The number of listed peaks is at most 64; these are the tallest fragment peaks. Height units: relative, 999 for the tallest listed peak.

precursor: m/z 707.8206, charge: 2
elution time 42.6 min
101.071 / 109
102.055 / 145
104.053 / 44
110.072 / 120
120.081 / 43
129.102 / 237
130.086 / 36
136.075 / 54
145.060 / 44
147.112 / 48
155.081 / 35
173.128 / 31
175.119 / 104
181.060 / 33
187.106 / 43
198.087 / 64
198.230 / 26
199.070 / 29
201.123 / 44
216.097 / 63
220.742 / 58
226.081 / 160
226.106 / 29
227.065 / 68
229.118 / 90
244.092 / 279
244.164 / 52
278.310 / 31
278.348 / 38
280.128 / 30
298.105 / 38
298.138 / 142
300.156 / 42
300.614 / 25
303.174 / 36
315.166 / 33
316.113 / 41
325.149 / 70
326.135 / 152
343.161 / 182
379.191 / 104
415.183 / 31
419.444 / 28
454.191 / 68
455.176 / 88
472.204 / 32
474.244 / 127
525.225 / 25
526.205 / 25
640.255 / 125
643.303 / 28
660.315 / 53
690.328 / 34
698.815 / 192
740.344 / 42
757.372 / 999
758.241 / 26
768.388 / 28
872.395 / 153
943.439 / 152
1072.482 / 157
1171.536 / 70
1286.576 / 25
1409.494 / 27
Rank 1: QDVEADPWGNQR
Reliability: firm, 99%
PTMs: none | Elemental formula: C59H87N19O22 | Intensity explained: 73% | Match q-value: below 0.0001 | Protein match: Cyanocobalamin reductase / alkylcobalamin dealkylase (MMACHC, Q9Y4U1) | Protein positions: 133-144 | Protein's organism: Homo sapiens | Precursor neutral mass: 1413.627 Da | Order not fixed by the main ion series: G9-N10
Matched peaks: 175.119 y1 | 303.174 y2 | 474.244 y4 | 660.315 y5 | 757.372 y6 | 379.191 y6^2 | 872.395 y7 | 943.439 y8 | 1072.482 y9 | 1171.536 y10 | 1286.576 y11 | 244.092 b2 | 343.161 b3 | 472.204 b4 | 740.344 y6-17 | 226.081 b2-18 | 227.065 b2-17 | 325.149 b3-18 | 326.135 b3-17 | 454.191 b4-18 | 455.176 b4-17 | 525.225 b5-18 | 640.255 b6-18 | 101.071 a1 | 216.097 a2 | 315.166 a3 | 698.815 parent-18^2 | 201.123 internal-VE-28 | 229.118 internal-VE | 298.105 internal-EAD-18 | 300.156 internal-VEA | 316.113 internal-EAD | 415.183 internal-DVEA | 102.055 Imm-E

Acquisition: Species: Homo sapiens. Conditions of this sample: strain: HEK293; material: cell lysate; extract: GFP-Trap affinity pull-down. Digestion protease: trypsin. Mass spectrometer Q Exactive HF-X, fragmentation HCD.